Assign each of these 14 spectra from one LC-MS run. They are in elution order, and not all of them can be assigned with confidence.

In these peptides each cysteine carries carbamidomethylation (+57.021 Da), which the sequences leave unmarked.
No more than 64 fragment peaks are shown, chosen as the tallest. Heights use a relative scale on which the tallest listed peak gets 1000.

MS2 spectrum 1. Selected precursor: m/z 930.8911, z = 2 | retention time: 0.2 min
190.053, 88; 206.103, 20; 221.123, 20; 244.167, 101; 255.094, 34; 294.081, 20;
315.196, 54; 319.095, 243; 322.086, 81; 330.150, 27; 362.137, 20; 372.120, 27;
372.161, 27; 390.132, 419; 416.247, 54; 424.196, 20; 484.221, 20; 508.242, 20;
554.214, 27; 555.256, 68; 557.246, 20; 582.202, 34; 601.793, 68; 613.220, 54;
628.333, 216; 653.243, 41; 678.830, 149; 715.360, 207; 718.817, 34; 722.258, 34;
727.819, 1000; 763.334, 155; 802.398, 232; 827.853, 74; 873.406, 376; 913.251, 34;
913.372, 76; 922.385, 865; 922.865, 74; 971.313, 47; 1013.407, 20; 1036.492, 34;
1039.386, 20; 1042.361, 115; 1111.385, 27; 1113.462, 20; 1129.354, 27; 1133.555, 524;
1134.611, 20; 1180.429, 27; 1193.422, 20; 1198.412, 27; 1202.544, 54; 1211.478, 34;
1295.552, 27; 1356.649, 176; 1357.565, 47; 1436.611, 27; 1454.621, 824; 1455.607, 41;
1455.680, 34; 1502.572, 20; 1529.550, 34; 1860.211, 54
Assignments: no ion series assigned
Candidates, best first: not identified

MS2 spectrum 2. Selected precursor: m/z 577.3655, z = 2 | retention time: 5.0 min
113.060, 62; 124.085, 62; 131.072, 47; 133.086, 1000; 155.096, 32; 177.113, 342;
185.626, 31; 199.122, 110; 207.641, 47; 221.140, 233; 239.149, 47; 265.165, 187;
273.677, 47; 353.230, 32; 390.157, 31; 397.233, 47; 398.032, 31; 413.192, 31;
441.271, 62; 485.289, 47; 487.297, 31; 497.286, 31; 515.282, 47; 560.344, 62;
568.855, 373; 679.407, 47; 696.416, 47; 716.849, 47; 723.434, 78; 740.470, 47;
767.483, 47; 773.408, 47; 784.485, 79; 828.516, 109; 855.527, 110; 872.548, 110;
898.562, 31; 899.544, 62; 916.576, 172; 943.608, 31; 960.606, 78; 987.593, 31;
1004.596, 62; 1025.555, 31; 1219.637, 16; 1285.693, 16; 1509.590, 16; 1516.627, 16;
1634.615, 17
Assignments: no ion series assigned
Candidates, best first: unknown

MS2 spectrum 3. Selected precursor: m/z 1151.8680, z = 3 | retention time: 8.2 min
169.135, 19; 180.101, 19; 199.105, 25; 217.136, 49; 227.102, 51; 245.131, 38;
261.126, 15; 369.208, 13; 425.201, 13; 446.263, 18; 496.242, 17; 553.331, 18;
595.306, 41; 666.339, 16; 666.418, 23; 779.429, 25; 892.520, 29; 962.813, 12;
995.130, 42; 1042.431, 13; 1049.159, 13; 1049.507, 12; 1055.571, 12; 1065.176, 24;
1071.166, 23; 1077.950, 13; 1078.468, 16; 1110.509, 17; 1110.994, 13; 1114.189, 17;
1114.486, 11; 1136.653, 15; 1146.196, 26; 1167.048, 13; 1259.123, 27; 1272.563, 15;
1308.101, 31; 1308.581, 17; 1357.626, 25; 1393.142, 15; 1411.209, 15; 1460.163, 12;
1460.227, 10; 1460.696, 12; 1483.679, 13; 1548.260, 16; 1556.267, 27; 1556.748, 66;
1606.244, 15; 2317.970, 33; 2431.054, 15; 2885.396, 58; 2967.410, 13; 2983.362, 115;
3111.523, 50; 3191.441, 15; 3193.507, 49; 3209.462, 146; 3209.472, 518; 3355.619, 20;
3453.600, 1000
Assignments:
* 217.136 = a2
* 227.102 = int(PE)
* 245.131 = b2
* 261.126 = int(LM[Oxidation])
* 425.201 = int(PEPT)
* 446.263 = y4
* 496.242 = int(PEPTA)
* 595.306 = int(PEPTAV)
* 1042.431 = y17++
* 1077.950 = y18++
* 1110.509 = y19-H3PO4++
* 1136.653 = b11
* 1146.196 = p-NH3+++
* 1167.048 = y20-H3PO4++
* 1272.563 = y21++
* 1308.101 = y22++
* 1357.626 = y23++
* 1393.142 = y24++
* 1483.679 = y26-NH3++
* 1556.267 = y28-H3PO4++
* 2317.970 = y19
* 2431.054 = y20
* 2885.396 = y26-H3PO4
* 2967.410 = b27-H3PO4
* 2983.362 = y26
* 3111.523 = y28-H3PO4
* 3191.441 = y28-H2O
* 3209.462 = y28
* 3209.472 = b29-H3PO4
* 3453.600 = p
Candidates, best first:
#1 LMPEPTAVALLYAQQQQQLM[Oxidation]HDNM[Oxidation]GS[Phospho]GIEK [probable]
Chemical formula: C144H234N39O51PS3
Bond coverage: 11 of 29
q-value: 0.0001

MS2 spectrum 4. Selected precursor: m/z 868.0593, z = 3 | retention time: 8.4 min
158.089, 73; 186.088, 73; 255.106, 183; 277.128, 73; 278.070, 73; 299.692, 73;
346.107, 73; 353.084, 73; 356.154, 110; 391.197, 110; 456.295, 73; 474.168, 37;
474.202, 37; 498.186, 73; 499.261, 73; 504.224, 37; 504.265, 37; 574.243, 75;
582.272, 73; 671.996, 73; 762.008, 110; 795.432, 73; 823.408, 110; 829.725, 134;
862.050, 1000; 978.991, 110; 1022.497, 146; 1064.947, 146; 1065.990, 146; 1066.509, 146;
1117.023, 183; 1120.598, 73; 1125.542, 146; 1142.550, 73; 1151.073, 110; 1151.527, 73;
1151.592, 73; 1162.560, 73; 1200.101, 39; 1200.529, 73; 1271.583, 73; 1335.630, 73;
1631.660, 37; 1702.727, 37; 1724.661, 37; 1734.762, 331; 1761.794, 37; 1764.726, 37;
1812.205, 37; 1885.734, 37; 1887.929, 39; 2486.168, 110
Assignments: no ion series assigned
Candidates, best first: none found

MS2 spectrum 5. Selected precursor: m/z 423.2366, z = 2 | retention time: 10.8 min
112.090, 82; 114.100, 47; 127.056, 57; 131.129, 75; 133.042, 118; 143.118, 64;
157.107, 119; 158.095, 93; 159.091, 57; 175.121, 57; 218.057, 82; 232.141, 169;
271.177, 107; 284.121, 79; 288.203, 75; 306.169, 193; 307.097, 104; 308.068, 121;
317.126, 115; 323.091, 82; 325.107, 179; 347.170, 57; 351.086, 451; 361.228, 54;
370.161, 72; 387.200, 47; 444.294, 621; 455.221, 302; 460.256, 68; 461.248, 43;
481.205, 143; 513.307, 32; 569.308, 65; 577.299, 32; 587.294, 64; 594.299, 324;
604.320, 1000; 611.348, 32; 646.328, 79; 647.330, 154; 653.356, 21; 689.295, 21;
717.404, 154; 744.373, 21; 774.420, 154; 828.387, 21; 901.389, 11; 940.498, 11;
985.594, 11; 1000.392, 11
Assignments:
* 133.042 = imm C(cam)
* 157.107 = y1-H2O
* 158.095 = y1-NH3
* 175.121 = y1
* 271.177 = y2-NH3
* 288.203 = y2
* 317.126 = int(CGV)
* 444.294 = y4
* 587.294 = y5-NH3
* 604.320 = y5
* 653.356 = b7-H2O
* 717.404 = y6
* 774.420 = y7
Candidates, best first:
#1 AGLCGVLR [confident]
Chemical formula: C35H64N12O10S
Bond coverage: 6 of 7
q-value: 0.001

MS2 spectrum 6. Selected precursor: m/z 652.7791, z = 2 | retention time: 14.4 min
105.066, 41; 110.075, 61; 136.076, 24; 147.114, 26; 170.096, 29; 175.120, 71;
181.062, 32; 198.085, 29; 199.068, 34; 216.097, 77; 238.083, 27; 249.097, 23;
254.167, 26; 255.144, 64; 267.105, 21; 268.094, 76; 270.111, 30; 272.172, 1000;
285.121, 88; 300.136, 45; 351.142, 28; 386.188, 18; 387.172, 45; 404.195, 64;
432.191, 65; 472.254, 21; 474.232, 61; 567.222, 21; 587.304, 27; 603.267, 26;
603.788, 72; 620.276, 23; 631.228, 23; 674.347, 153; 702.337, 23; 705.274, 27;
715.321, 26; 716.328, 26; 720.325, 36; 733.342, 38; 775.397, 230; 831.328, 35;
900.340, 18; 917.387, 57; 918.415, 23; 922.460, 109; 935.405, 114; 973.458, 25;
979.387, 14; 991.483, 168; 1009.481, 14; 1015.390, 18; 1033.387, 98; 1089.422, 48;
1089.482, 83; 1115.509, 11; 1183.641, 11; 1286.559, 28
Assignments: no ion series assigned
Candidates, best first: no reliable match

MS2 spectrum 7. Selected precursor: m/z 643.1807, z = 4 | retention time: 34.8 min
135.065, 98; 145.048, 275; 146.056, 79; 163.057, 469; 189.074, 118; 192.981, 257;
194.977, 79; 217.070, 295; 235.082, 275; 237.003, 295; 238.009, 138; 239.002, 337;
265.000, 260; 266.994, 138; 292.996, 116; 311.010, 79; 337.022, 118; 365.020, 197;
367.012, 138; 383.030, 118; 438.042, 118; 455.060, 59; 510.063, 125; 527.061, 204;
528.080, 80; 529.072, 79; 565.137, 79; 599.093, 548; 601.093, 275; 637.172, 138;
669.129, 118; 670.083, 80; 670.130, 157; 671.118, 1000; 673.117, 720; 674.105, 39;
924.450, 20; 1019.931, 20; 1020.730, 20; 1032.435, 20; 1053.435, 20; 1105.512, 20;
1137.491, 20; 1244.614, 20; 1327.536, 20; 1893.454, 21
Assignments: no ion series assigned
Candidates, best first: no confident match

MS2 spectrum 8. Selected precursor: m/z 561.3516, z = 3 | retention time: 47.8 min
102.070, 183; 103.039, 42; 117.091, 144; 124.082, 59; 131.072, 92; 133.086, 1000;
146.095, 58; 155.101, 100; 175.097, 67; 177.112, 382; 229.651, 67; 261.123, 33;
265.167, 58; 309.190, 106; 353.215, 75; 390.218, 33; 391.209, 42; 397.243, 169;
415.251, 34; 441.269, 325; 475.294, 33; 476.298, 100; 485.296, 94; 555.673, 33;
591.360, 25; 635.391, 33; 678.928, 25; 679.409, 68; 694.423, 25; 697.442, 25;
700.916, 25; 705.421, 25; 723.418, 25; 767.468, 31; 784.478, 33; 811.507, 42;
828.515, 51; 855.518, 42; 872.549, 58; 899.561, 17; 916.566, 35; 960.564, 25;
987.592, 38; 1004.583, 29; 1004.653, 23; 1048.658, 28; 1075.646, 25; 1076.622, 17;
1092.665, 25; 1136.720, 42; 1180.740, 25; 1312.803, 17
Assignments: no ion series assigned
Candidates, best first: no reliable match

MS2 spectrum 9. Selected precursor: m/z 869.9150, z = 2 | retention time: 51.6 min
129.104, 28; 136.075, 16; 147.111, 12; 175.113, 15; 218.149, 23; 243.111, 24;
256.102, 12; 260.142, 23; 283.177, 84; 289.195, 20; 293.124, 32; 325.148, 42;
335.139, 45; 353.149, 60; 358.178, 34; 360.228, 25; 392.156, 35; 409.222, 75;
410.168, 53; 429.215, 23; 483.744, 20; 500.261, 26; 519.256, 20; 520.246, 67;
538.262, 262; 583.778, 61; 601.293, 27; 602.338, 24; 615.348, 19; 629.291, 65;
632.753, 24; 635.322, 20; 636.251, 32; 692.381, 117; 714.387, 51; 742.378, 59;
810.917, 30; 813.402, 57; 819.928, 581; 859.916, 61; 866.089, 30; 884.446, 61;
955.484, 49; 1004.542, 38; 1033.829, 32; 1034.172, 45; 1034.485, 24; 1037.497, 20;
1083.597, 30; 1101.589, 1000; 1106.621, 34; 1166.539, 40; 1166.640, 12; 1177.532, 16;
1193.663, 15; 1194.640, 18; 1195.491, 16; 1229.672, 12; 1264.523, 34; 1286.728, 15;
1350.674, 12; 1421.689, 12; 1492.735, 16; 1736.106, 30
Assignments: no ion series assigned
Candidates, best first: unidentified

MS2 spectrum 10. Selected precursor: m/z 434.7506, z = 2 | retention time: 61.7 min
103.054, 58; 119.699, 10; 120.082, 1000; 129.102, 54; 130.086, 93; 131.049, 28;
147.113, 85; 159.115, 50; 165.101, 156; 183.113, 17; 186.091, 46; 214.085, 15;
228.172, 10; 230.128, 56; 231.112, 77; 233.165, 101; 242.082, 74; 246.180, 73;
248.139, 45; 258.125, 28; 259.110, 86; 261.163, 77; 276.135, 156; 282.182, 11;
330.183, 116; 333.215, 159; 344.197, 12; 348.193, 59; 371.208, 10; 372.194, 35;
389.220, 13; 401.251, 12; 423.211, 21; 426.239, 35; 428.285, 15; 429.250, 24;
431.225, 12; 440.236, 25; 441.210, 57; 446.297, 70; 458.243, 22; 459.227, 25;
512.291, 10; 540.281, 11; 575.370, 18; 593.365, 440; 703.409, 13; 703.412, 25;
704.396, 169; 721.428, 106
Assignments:
* 120.082 = imm F
* 129.102 = y1-H2O
* 130.086 = y1-NH3
* 147.113 = y1
* 228.172 = y2-H2O
* 233.165 = int(FL-CO)
* 246.180 = y2
* 248.139 = a2
* 258.125 = b2-H2O
* 259.110 = b2-NH3
* 261.163 = int(FL)
* 276.135 = b2
* 330.183 = int(FLS-H2O)
* 333.215 = y3
* 348.193 = int(FLS)
* 389.220 = int(QFL)
* 423.211 = b3
* 426.239 = p-NH3++
* 428.285 = y4-H2O
* 446.297 = y4
* 593.365 = y5
* 703.412 = y6-H2O
* 704.396 = y6-NH3
* 721.428 = y6
Candidates, best first:
#1 FQFLSVK [probable]
Chemical formula: C43H65N9O10
Bond coverage: 6 of 6

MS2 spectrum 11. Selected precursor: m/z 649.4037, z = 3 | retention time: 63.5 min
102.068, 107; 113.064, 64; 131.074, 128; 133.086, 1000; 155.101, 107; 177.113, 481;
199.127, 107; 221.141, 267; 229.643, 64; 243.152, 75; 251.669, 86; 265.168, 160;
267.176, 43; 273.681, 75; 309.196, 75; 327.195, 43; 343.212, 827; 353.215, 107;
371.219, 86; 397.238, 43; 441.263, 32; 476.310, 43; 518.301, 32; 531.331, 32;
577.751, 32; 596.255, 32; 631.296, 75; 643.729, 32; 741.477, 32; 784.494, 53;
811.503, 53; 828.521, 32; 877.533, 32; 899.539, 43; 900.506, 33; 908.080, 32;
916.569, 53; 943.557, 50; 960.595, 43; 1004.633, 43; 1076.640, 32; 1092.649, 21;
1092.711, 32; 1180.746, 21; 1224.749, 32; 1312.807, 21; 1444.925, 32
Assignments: no ion series assigned
Candidates, best first: no peptide assigned

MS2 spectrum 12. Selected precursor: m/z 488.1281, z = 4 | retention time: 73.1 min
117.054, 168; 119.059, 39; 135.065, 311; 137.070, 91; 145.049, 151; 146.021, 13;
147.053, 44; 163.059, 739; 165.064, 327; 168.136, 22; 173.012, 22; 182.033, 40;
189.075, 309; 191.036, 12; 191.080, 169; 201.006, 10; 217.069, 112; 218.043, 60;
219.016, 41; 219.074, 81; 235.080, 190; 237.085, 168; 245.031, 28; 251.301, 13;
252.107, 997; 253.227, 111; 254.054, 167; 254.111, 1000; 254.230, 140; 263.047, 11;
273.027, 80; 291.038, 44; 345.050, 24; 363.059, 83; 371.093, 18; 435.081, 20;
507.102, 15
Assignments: no ion series assigned
Candidates, best first: not identified

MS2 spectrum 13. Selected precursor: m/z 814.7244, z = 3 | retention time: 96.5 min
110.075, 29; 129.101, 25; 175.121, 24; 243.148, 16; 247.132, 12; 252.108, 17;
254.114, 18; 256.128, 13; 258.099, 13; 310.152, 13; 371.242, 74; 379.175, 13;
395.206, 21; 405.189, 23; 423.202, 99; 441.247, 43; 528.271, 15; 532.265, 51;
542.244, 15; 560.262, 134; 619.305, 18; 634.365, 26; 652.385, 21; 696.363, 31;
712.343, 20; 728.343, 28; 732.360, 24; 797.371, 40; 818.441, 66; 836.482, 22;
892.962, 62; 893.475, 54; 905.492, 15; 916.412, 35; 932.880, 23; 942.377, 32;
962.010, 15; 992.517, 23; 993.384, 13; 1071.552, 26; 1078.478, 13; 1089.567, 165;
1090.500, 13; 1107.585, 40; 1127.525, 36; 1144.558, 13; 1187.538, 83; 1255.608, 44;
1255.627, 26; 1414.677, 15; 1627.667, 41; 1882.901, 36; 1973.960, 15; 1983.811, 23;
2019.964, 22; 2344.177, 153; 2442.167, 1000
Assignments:
* 110.075 = imm H
* 175.121 = y1
* 243.148 = int(GGK)
* 310.152 = int(ATH)
* 371.242 = y3
* 395.206 = a4
* 405.189 = b4-H2O
* 423.202 = b4
* 441.247 = y4-NH3
* 532.265 = a5
* 542.244 = b5-H2O
* 560.262 = b5
* 619.305 = b13-H2O++
* 634.365 = y6-H2O
* 652.385 = y6
* 728.343 = b7
* 797.371 = b8-H2O
* 818.441 = y8-H2O
* 836.482 = y8
* 892.962 = y19-H3PO4++
* 905.492 = y9-H3PO4
* 992.517 = y10-H3PO4
* 1089.567 = y11-H3PO4
* 1090.500 = y10
* 1127.525 = b12
* 1187.538 = y11
* 1255.627 = b13
* 1882.901 = y19
* 1973.960 = b21-H3PO4
* 2019.964 = y20
* 2442.167 = p
Candidates, best first:
#1 [Acetyl]-AATHHPASPTGGKPSS[Phospho]PSPPSPVR [possible]
#2 [Acetyl]-AATHHPASPTGGKPSSPS[Phospho]PPSPVR [unlikely]
#3 [Acetyl]-AATHHPASPTGGKPS[Phospho]SPSPPSPVR [unlikely]
#4 [Acetyl]-AATHHPASPTGGKPSSPSPPS[Phospho]PVR [unlikely]
Positional isomers that this scan does not fully resolve.

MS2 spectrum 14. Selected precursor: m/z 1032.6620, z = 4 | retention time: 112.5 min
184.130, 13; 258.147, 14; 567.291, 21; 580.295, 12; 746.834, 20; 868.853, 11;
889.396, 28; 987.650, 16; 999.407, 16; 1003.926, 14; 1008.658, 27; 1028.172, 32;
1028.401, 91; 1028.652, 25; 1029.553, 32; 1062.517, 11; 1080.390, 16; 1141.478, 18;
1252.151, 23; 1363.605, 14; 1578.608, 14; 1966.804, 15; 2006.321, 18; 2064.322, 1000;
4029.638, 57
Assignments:
* 258.147 = y2-H2O
* 567.291 = y10++
* 580.295 = b6
* 746.834 = y13++
* 868.853 = b17++
* 889.396 = b9
* 1028.172 = p-H2O++++
* 1028.401 = p-NH3++++
* 1028.652 = p-NH3++++ 13C
* 1062.517 = y9
* 1141.478 = b11
* 1363.605 = y12
* 1966.804 = y17
* 2064.322 = p++
Candidates, best first:
#1 NSIAGHGHDHDHGQDTGGSNS[Phospho]TEEDEDDAAMREAEVEK [unlikely]
#2 NSIAGHGHDHDHGQDTGGS[Phospho]NSTEEDEDDAAMREAEVEK [unlikely]
#3 NSIAGHGHDHDHGQDTGGSNST[Phospho]EEDEDDAAMREAEVEK [unlikely]
#4 NSIAGHGHDHDHGQDT[Phospho]GGSNSTEEDEDDAAMREAEVEK [unlikely]
Positional isomers that this scan does not fully resolve.

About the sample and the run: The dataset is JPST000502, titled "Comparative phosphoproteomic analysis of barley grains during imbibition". Sample conditions: organism: Hordeum vulgare; strain: Golden Promise; material: embryo; extract: phosphopeptide enrichment (HAMMOC, titania). Digestion: trypsin. The mass spectrometer was TripleTOF 5600.